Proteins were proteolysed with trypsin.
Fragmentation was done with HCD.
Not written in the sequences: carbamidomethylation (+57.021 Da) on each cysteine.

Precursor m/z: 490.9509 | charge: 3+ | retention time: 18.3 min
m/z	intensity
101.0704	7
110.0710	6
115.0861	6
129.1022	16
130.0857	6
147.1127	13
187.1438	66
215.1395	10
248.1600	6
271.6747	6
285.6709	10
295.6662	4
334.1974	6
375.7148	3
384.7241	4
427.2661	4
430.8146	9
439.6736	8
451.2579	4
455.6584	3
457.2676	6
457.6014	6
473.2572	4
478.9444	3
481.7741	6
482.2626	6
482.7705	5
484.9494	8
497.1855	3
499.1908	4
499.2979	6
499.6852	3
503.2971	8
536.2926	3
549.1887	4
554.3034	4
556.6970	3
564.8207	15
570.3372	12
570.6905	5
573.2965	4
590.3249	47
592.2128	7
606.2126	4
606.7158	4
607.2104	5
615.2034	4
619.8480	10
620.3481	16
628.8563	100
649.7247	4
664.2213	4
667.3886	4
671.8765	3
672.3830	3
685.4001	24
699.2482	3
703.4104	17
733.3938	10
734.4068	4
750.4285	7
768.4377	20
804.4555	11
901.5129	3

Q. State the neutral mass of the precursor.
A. Result 1469.831 Da; calc: (m/z − 1.00728) × 3.

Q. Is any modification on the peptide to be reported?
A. The answer is no.

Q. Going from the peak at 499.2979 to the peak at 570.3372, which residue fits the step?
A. The distance between the peaks is 71.0393, which fits the residue mass of alanine (A), 71.0371.

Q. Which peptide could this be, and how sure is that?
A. TLQRAPTISERAK
Confidence in the match: 99%
Close rivals: none in contention

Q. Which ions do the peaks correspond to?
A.
ion	m/z
imm(Q)	101.07
y1-18	129.10
y1-17	130.09
y1	147.11
a2	187.14
b2	215.14
b5^2	285.67
y5^2	295.67
b6^2	334.20
b7-18^2	375.71
b7^2	384.72
y8^2	451.26
y12^3	457.27
y12^3 iso1	457.60
precursor-18^3	484.95
b4	499.30
y4	503.30
b5	570.34
y5-17	573.30
y5	590.32
y11-18^2	619.85
y11-17^2	620.35
y11^2	628.86
b6	667.39
y12^2	685.40
y6	703.41
b7-18	750.43
b7	768.44
y7	804.46
y8	901.51